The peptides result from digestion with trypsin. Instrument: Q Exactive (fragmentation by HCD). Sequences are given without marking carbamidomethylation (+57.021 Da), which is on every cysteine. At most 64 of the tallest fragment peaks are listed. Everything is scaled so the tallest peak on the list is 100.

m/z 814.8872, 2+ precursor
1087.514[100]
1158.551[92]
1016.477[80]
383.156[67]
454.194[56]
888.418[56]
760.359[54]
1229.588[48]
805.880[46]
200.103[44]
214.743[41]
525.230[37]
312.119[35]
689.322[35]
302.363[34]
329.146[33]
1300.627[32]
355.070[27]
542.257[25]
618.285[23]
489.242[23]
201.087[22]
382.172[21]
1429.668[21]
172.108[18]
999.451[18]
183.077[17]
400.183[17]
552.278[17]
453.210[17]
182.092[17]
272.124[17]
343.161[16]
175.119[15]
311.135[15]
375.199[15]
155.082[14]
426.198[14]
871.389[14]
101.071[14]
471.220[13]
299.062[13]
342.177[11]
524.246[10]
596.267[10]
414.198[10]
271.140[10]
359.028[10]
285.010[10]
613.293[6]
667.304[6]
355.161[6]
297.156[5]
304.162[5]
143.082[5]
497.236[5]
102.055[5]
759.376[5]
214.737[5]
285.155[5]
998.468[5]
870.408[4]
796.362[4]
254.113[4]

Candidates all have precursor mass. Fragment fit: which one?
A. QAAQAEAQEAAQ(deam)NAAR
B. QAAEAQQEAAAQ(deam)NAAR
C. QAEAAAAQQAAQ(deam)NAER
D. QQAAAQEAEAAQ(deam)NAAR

C.

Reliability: strong
Ions assigned:
* 175.119 = y1+
* 304.162 = y2+
* 375.199 = y3+
* 489.242 = y4+
* 618.285 = y5+
* 689.322 = y6+
* 760.359 = y7+
* 888.418 = y8+
* 1016.477 = y9+
* 1087.514 = y10+
* 1158.551 = y11+
* 1229.588 = y12+
* 1300.627 = y13+
* 1429.668 = y14+
* 200.103 = b2+
* 329.146 = b3+
* 400.183 = b4+
* 471.220 = b5+
* 542.257 = b6+
* 613.293 = b7+
* 870.408 = y8-H2O+
* 871.389 = y8-NH3+
* 998.468 = y9-H2O+
* 999.451 = y9-NH3+
* 182.092 = b2-H2O+
* 183.077 = b2-NH3+
* 311.135 = b3-H2O+
* 312.119 = b3-NH3+
* 382.172 = b4-H2O+
* 383.156 = b4-NH3+
* 453.210 = b5-H2O+
* 454.194 = b5-NH3+
* 524.246 = b6-H2O+
* 525.230 = b6-NH3+
* 596.267 = b7-NH3+
* 101.071 = a1+
* 172.108 = a2+
* 805.880 = p-H2O++
* 143.082 = AA internal
* 201.087 = AE internal
* 254.113 = AEA-H2O internal
* 271.140 = AAQ internal
* 272.124 = AEA internal
* 285.155 = AAAA internal
* 342.177 = AAAQ internal
* 343.161 = AEAA internal
* 102.055 = imm(E)